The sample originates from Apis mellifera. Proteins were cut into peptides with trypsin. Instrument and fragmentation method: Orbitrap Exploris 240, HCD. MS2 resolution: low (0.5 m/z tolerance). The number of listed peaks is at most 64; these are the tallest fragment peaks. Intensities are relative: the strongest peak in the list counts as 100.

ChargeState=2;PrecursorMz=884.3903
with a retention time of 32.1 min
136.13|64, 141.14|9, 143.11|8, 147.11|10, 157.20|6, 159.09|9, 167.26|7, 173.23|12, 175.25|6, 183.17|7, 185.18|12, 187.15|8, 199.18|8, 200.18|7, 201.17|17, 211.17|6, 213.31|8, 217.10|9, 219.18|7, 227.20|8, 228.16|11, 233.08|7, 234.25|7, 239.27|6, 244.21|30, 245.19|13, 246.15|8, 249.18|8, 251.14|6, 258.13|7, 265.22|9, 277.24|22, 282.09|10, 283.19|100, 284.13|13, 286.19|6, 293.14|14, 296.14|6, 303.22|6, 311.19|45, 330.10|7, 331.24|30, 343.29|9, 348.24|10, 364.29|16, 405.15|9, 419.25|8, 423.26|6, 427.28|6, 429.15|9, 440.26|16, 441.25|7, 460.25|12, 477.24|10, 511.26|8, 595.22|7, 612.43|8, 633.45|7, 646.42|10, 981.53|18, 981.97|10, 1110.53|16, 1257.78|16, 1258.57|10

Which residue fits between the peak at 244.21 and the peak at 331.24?
The residue matching the gap of 87.03 is serine (S), residue mass 87.03.

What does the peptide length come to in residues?
15 residues in total.

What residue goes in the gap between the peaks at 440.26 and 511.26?
The two peaks differ by 71.00; this matches alanine (A), residue mass 71.04.

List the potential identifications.
FYEAFEGYDSVESPK
Conf.: firm, 99%

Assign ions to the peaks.
283.19 (a2); 136.13 (immonium Y); 311.19 (b2); 331.24 (y3); 244.21 (y2); 981.53 (y9); 440.26 (b3); 1110.53 (y10); 1257.78 (y11); 293.14 (b2-H2O); 460.25 (y4); 147.11 (y1); 646.42 (y6); 227.20 (y2-NH3); 511.26 (b4); 441.25 (b3 M+1)

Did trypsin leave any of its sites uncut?
Missed sites: 0.